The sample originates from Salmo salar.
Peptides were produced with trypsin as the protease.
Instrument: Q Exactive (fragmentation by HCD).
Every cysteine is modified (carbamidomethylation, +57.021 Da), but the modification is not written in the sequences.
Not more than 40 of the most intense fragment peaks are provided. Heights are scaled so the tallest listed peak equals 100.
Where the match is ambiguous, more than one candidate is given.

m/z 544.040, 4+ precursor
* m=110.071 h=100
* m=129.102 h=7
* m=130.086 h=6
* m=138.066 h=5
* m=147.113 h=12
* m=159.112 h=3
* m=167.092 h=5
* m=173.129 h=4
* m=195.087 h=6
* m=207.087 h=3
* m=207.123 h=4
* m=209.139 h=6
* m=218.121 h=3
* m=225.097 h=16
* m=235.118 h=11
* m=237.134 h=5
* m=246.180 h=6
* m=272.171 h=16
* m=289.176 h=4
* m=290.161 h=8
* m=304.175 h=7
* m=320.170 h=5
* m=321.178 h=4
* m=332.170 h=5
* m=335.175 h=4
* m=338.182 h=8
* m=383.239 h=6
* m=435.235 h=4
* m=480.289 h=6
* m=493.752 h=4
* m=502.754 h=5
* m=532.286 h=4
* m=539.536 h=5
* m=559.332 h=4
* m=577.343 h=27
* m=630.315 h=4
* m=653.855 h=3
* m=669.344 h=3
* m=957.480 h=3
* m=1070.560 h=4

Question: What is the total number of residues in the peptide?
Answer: 20 residues in total.

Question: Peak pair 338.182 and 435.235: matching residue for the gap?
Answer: The residue matching the gap of 97.053 is proline (P), residue mass 97.053.

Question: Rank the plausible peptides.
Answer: HSLPPHPTHVLGEGHPPHVK - very high, 99%

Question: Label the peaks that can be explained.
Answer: immonium H = 110.071; y1-18 = 129.102; y1-17 = 130.086; y1 = 147.113; internal GH-28 = 167.092; internal GH = 195.087; b2-18 = 207.087; internal PH-28 = 207.123; internal HV-28 = 209.139; b4(2+) = 218.121; b2 = 225.097; internal PH = 235.118; internal HV = 237.134; y2 = 246.180; y5(2+) = 289.176; b3-18 = 320.170; internal PPH = 332.170; b6(2+) = 335.175; b3 = 338.182; y3 = 383.239; b4 = 435.235; y4 = 480.289; b9-18(2+) = 493.752; b9(2+) = 502.754; b5 = 532.286; p-18(4+) = 539.536; y5 = 577.343; y12(2+) = 653.855; b6 = 669.344; y9 = 957.480; y10 = 1070.560

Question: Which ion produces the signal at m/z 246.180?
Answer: The ion y2 accounts for m/z 246.180: the last 2 residues (VK), charge 1+.

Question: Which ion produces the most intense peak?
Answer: At m/z 110.071: immonium H, corresponding to the immonium ion of histidine.

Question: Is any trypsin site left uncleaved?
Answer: Missed cleavages: none.